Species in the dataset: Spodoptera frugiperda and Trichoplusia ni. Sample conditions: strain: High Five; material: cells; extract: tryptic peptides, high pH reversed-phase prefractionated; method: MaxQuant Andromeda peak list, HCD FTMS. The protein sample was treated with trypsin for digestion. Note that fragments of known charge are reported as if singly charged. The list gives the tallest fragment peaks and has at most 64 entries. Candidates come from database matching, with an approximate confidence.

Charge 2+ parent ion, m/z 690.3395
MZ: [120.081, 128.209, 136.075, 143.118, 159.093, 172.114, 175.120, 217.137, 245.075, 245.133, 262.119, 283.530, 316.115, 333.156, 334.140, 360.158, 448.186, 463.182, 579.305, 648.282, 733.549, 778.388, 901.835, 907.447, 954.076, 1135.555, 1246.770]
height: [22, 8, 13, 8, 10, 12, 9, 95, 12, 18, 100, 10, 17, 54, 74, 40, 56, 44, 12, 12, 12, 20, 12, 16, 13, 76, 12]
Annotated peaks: 217.137: a2+ | 245.133: b2+ | 360.158: b3+ | 579.305: y5+ | 778.388: y7+ | 907.447: y8+ | 1135.555: y10+
Top hit: MLDLEQAMMVAK
Probability correct: 0.90
Mods: none | Elemental formula: C58H102N14O18S3 | Intensity explained: 35% | Bonds covered: 5 of 11 | Observed mass: 1378.664 Da | Order not shown by the fragments: M1-L2, Q6-A7, M8-K12